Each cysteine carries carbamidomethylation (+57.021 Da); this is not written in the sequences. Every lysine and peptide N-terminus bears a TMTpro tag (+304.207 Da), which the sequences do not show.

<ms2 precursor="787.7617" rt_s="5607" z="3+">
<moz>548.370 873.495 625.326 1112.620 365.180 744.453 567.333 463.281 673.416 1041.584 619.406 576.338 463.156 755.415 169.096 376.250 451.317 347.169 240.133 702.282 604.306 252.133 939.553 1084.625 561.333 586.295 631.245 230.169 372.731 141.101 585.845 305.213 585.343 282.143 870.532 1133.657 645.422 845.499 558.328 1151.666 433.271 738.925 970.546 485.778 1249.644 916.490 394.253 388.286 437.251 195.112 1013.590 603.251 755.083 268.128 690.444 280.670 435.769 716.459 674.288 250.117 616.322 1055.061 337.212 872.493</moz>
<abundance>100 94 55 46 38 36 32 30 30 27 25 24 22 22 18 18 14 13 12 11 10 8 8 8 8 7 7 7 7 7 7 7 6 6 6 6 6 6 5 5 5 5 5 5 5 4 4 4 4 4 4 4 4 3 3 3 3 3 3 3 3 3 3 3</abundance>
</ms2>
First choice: ASPLAEPAAPPST(+79.97)PAAPK (prob. 0.95)
Share of listed intensity explained: 72%
Termini: one end was not made by the enzyme
Residues whose order the peaks leave open: P3-L4, P10-T13
Peak labels: 141.101 PA-CO internal; 169.096 PA internal; 195.112 PP internal; 240.133 PAA internal; 282.143 PPS internal; 305.213 intact tag; 337.212 y4-NH3^2; 376.250 b1; 394.253 y5^2; 435.769 y6-H3PO4^2; 451.317 y1; 463.156 PPST(+79.97) internal; 463.281 b2; 548.370 y2; 576.338 y9-H3PO4^2; 616.322 y9-H2O^2; 619.406 y3; 625.326 y9^2; 631.245 PPST(+79.97)PA internal; 645.422 a4; 673.416 b4; 690.444 y4; 716.459 a5; 744.453 b5; 845.499 a6; 870.532 y6-H3PO4; 873.495 b6; 970.546 b7; 1013.590 a8; 1041.584 b8; 1084.625 a9; 1112.620 b9; 1151.666 y9-H3PO4; 1249.644 y9

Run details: The sample: fraction: 1. Digestion enzyme: trypsin. The technique used to fragment the peptides was HCD.